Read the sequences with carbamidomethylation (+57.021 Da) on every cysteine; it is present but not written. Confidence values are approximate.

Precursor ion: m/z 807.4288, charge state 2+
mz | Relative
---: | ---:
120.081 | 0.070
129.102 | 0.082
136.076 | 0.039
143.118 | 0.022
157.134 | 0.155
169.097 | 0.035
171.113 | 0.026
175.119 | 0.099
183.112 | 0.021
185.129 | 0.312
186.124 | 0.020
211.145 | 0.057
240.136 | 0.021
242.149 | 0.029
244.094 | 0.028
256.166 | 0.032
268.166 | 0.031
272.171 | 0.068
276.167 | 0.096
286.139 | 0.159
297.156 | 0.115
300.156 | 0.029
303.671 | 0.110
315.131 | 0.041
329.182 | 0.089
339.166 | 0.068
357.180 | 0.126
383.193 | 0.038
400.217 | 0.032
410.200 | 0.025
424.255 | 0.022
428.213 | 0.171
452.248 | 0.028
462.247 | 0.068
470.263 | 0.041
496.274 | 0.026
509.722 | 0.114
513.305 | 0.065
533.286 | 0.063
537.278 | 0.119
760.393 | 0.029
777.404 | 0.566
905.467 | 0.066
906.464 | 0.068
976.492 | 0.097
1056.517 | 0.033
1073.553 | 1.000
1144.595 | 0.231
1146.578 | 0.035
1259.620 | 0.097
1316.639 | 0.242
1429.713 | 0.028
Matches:
- LAIGDAPAQPFAWTR, probability 99%
PTMs: none
Elemental formula: C75H112N20O20
Theoretical neutral mass: 1612.8362 Da
Mass error: +4.3 ppm
Backbone bonds with an ion: 12 of 14
Observed mass: 1612.843 Da
Peaks accounted for: 175.119: y1; 276.167: y2; 462.247: y3; 533.286: y4; 777.404: y6; 905.467: y7; 976.492: y8; 1073.553: y9; 537.278: y9^2; 1144.595: y10; 1259.620: y11; 1316.639: y12; 1429.713: y13; 185.129: b2; 470.263: b5; 1056.517: y9-NH3; 452.248: b5-H2O; 157.134: a2; 143.118: internal IG-CO; 169.097: internal AP; 171.113: internal IG; 240.136: internal APA; 242.149: internal AIG; 244.094: internal GDA; 286.139: internal IGD; 297.156: internal PAQ; 357.180: internal AIGD; 120.081: imm. F; 906.464: y7 13C

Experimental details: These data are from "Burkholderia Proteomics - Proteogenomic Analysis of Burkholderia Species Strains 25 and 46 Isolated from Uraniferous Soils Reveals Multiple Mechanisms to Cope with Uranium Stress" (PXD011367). The sample derives from Burkholderia sp. H5.7(2011). Conditions of this sample: strain: SRS-46; genome: SAMN08567954; material: cells; treatment: uranyl nitrate; dose: 1000 µM uranium; time: 1 day; medium: 4 M medium with 0.04% yeast extract. enzyme=trypsin. Analysis was carried out on Q Exactive.